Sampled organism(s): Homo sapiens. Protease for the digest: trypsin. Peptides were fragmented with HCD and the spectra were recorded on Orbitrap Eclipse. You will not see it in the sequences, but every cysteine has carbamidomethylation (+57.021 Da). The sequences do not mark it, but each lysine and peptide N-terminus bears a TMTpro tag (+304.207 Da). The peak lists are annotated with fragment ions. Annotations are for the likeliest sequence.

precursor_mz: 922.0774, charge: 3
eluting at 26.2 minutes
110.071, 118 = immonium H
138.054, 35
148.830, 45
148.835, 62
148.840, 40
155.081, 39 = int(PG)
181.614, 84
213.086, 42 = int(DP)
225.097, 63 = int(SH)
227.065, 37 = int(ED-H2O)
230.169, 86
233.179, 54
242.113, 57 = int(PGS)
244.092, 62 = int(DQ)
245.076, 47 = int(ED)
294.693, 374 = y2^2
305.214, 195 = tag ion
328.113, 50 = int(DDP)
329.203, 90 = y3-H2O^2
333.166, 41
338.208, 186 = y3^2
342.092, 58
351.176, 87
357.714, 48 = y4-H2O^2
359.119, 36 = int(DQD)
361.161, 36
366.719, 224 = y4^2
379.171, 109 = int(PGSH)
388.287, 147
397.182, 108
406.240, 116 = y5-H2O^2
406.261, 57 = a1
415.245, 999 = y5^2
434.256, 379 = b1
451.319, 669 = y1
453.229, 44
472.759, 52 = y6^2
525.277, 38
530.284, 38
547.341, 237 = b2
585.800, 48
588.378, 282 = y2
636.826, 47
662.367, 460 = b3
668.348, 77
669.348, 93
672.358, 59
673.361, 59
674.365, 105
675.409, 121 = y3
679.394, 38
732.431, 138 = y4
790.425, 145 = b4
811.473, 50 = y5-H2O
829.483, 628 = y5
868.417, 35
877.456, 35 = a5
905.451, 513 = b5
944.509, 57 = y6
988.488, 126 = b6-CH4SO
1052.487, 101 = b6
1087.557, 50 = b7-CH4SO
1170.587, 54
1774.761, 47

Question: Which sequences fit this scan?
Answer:
- ELDQDM(+15.99)VT(+79.97)EDEDDPGSHK	almost certain